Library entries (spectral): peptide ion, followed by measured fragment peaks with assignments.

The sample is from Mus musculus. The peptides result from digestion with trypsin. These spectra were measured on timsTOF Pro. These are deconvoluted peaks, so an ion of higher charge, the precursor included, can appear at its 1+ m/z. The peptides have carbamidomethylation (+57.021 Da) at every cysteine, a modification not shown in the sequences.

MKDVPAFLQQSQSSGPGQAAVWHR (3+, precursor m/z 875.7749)
#1 [371.195, 153]
#2 [375.172, 55] (b3)
#3 [406.203, 53]
#4 [474.236, 99] (b4)
#5 [498.257, 228] (y3)
#6 [539.780, 56] (y10(2+))
#7 [588.293, 50]
#8 [597.328, 78] (y4)
#9 [623.831, 58]
#10 [626.813, 46] (y12(2+))
#11 [642.333, 71] (b6)
#12 [658.343, 34]
#13 [669.362, 98]
#14 [678.341, 62] (b12-H2O(2+))
#15 [685.340, 43]
#16 [695.366, 54]
#17 [713.857, 64]
#18 [718.297, 66]
#19 [720.331, 53]
#20 [739.398, 50] (y6)
#21 [748.514, 84]
#22 [755.361, 58]
#23 [769.859, 84]
#24 [774.893, 49]
#25 [785.031, 81]
#26 [789.395, 70] (b7)
#27 [803.324, 77]
#28 [816.548, 58]
#29 [845.399, 93]
#30 [864.435, 63]
#31 [866.033, 56]
#32 [868.756, 70]
#33 [869.428, 78]
#34 [870.764, 65]
#35 [873.672, 48]
#36 [900.460, 46]
#37 [906.928, 77]
#38 [907.724, 61]
#39 [918.923, 44]
#40 [933.418, 51]
#41 [957.432, 70]
#42 [987.997, 70]
#43 [994.507, 50]
#44 [1021.539, 39] (y9)
#45 [1030.533, 120] (b9)
#46 [1058.076, 44]
#47 [1077.264, 44]
#48 [1078.527, 149]
#49 [1084.530, 44]
#50 [1111.860, 50]
#51 [1145.598, 40]
#52 [1159.583, 34]
#53 [1165.583, 72] (y11)
#54 [1184.102, 52]
#55 [1226.085, 44] (b23(2+))
#56 [1252.626, 43] (y12)
#57 [1298.950, 39]
#58 [1461.731, 103]
#59 [1587.268, 34]
#60 [1604.750, 39] (b15)
#61 [1836.922, 108] (y17)
#62 [2152.071, 626] (y20)
#63 [2367.169, 195]
#64 [2625.302, 999] (precursor)
Match probability: 99%